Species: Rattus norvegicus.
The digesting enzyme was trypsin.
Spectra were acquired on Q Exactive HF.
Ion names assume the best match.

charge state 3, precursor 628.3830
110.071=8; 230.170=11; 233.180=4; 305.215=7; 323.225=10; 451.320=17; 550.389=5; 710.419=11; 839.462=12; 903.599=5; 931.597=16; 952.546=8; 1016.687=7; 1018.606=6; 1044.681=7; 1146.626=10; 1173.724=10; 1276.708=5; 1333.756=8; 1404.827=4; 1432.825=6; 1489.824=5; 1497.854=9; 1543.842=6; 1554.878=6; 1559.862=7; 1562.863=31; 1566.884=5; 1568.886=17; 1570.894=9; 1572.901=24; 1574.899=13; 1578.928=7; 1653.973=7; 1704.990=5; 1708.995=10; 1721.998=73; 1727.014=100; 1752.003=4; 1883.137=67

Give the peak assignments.
y1+ +K(+304.21) = 451.320 | y2+ +V = 550.389 | y3+ +C(+57.02) = 710.419 | y4+ +E = 839.462 | y5+ +L = 952.546 | y7+ +GH = 1146.626 | b3+ +(+304.21)-K(+304.21)GH = 931.597 | b4+ +L = 1044.681 | b5+ +E = 1173.724 | b6+ +C(+57.02) = 1333.756 | b7+ +V = 1432.825 | a3+ = 903.599 | a4+ = 1016.687 | a7+ = 1404.827 | p+ = 1883.137 | immonium H = 110.071 | whole tag = 305.215

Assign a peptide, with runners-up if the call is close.
  (+304.21)-K(+304.21)GHLEC(+57.02)VK(+304.21) 0.99

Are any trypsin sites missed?
Uncut after K1; total 1.

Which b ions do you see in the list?
b3, b4, b5, b6 and b7.